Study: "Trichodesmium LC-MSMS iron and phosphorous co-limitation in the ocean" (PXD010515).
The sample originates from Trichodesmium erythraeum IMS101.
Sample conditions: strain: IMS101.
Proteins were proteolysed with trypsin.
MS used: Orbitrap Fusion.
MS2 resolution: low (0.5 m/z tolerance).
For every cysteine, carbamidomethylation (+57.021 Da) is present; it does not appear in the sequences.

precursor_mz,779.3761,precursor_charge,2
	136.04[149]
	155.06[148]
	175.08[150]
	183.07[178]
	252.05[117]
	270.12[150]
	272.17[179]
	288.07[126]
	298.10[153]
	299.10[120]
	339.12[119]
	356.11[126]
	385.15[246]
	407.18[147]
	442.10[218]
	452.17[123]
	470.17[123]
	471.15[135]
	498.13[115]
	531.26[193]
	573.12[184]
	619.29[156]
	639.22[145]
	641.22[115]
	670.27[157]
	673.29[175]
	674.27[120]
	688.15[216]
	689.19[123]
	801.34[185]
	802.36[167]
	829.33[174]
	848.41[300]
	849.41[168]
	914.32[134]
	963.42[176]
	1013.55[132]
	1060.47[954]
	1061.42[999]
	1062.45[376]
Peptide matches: {"DDGPLPDTQMDLIK": "fairly confident, 90%"}
Modifications: none
Formula: C66H108N16O25S
Calculated mass: 1556.7392 Da
Bonds covered: 6 of 13
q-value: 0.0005
From protein: ornithine cyclodeaminase (Tery_4659, Q10VU6)
Position in protein: 602-615
Order not shown by the fragments: D1-G3, T8-Q9, M10-K14
Interpreted peaks:
- 1060.47: y9
- 848.41: y7
- 385.15: b4
- 963.42: y8
- 849.41: y7 isotope
- 619.29: y5
- 270.12: b3-H2O
- 471.15: y4-NH3
- 288.07: b3
- 470.17: a5
- 498.13: b5